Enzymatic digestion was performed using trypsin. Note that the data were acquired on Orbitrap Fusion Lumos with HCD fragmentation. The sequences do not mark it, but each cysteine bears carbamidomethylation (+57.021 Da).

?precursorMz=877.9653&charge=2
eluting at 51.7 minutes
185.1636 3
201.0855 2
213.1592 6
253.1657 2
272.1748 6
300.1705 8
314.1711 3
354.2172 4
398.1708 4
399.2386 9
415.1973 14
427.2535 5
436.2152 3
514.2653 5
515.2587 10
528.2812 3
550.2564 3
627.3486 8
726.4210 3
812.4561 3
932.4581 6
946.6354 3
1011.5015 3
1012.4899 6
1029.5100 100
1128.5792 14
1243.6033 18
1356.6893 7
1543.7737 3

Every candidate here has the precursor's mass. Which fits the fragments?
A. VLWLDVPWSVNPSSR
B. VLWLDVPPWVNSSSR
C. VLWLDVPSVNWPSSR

Candidate B: VLWLDVPPWVNSSSR. Matching b and y ions: 10 for A, 12 for B and 10 for C.

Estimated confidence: almost certain, 99%
Peak assignments: 185.1636 a2 | 213.1592 b2 | 272.1748 LW-CO internal | 300.1705 LW internal | 399.2386 b3 | 415.1973 WLD internal | 436.2152 y4 | 514.2653 WLDV internal | 515.2587 y9++ | 528.2812 LWLD internal | 550.2564 y5 | 627.3486 b5 | 726.4210 b6 | 932.4581 y8 | 1011.5015 y9-H2O | 1012.4899 y9-NH3 | 1029.5100 y9 | 1128.5792 y10 | 1243.6033 y11 | 1356.6893 y12